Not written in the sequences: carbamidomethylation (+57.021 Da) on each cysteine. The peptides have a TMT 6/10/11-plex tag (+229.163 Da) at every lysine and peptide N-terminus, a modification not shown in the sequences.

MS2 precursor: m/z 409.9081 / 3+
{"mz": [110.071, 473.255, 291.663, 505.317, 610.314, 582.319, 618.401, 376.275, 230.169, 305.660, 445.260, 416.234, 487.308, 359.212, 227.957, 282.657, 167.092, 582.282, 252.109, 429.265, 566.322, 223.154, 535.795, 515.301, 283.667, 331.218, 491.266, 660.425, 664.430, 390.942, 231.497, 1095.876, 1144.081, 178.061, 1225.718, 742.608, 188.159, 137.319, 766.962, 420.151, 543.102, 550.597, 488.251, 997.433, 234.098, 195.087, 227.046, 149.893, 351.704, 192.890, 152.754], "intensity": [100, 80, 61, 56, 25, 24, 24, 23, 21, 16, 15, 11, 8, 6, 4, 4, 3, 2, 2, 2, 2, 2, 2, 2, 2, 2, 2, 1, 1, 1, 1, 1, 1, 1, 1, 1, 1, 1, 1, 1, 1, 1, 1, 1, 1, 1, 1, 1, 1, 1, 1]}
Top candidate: EGGHIEK
Confidence: high, 99%
Runners-up: nothing close
Formula: C48[13C]8H92N12[15N]2O16
Precursor mass error: -0.0 ppm
Taxon: Drosophila melanogaster
Precursor neutral mass: 1226.702 Da
Order not fixed by the main ion series: none
Assigned peaks: 110.071 is H immonium, 167.092 is internal GH-CO, 195.087 is internal GH, 230.169 is whole tag, 252.109 is internal GGH, 305.660 is b4++, 331.218 is a1+, 359.212 is b1+, 376.275 is y1+, 416.234 is b2+, 445.260 is a3+, 473.255 is b3+, 487.308 is y2-H2O+, 505.317 is y2+, 582.319 is a4+, 610.314 is b4+, 618.401 is y3+

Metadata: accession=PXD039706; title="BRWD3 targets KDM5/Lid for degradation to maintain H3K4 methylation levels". This sample is of Drosophila melanogaster origin. 18-24 h embryos lysed in NP40 buffer; anti-HA magnetic bead IP; methanol/chloroform precipitation, trypsin digestion, TMT10plex labelling, pooled; MudPIT (C18/SCX) nanoLC-MS/MS with data-dependent HCD on Orbitrap. Sample details: material: embryos; time: 18-24 h after egg laying; extract: anti-HA immunoprecipitation; mixed conditions: BRWD3-HA IP and Oregon-R control IP, 3 replicates each. Protease used: trypsin. Measured on Orbitrap Fusion (HCD).